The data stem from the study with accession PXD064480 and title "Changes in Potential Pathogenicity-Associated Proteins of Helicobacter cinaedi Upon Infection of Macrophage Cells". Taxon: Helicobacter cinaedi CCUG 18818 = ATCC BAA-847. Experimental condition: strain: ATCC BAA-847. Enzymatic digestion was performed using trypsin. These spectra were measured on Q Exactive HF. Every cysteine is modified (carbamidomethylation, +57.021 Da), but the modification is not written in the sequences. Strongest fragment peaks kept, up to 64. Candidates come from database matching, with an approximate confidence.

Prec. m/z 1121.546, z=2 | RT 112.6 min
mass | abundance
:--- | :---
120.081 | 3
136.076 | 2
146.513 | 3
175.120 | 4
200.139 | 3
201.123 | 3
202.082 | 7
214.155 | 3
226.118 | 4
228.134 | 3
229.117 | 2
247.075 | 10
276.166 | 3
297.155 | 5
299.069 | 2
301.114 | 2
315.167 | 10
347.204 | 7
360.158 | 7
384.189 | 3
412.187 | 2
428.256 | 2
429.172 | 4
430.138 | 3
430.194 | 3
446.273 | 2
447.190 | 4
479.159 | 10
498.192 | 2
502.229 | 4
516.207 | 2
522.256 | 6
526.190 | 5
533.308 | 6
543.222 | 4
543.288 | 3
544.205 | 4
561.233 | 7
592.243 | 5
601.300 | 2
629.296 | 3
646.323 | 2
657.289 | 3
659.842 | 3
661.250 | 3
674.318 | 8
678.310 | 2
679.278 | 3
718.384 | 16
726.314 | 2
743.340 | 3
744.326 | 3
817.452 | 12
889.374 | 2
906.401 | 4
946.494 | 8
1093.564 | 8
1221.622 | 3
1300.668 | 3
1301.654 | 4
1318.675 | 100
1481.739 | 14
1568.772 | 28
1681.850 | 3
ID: MDISNISYPQFEVGQSVATR
ID confidence: high, 99%
Modified residues: none | Bond coverage: 17 of 19 | Protein: Transketolase (tktA, A0AAI8MN88) | Location: 334-353 | Precursor neutral mass: 2241.077 Da
Peak identities:
- 1318.675: y12
- 1568.772: y14
- 718.384: y7
- 1481.739: y13
- 817.452: y8
- 315.167: int. ISN
- 247.075: b2
- 946.494: y9
- 1093.564: y10
- 674.318: b6
- 561.233: b5
- 360.158: b3
- 202.082: int. SN
- 347.204: y3
- 533.308: y5
- 297.155: int. ISN-H2O
- 502.229: int. PQFE
- 543.222: b5-H2O
- 544.205: b5-NH3
- 1301.654: y12-NH3
- 447.190: b4
- 175.120: y1
- 906.401: b8-H2O
- 226.118: int. PQ
- 201.123: int. IS
- 430.194: int. DISN
- 1681.850: y15
- 200.139: int. NI-CO
- 659.842: y12²⁺
- 1221.622: y11
- 743.340: b7-H2O
- 657.289: b6-NH3
- 276.166: y2
- 228.134: int. NI
- 1300.668: y12-H2O
- 744.326: b7-NH3
- 120.081: imm(F)
- 601.300: int. PQFEV
- 646.323: a6
- 229.117: int. DI
- 136.076: imm(Y)
- 446.273: y4